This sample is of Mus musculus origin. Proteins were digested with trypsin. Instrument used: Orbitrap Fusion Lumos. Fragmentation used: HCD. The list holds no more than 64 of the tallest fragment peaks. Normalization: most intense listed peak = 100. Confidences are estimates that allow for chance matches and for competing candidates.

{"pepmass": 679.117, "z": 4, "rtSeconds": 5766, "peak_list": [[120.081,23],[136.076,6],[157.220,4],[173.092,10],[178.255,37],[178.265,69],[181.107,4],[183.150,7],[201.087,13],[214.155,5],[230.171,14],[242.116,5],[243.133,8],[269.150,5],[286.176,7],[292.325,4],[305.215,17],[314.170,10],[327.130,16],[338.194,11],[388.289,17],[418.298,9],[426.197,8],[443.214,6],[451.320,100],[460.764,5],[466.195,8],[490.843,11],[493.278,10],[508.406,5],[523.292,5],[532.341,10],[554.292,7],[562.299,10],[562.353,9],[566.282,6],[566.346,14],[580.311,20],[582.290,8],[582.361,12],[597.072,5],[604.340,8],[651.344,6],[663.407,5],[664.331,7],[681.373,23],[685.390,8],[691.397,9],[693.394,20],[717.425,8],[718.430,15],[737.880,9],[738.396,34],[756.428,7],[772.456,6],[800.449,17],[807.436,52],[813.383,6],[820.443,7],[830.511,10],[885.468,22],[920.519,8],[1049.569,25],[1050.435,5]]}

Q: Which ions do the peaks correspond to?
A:
451.320  y(1) +K(tmtpro)
566.346  y(2) +D
681.373  y(3) +N(deam)
738.396  y(4) +G
885.468  y(5) +F
493.278  b(2) +(tmtpro)-GM
580.311  b(3) +S
693.394  b(4) +L
807.436  b(5) +N
920.519  b(6) +L
1049.569  b(7) +E
562.299  b(3)-H2O
243.133  LE internal
327.130  PDN internal
426.197  PDNV internal
582.290  PDNVGV internal
120.081  immonium F
305.215  cleaved tag

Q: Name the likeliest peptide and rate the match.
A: (tmtpro)-GMSLNLEPDNVGVVVFGN(deam)DK(tmtpro) (0.99)

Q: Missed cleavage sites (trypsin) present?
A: No, none.

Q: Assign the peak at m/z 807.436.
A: m/z: 807.436 | Ion: b(5) | Description: the first 5 residues (GMSLN), charge 1+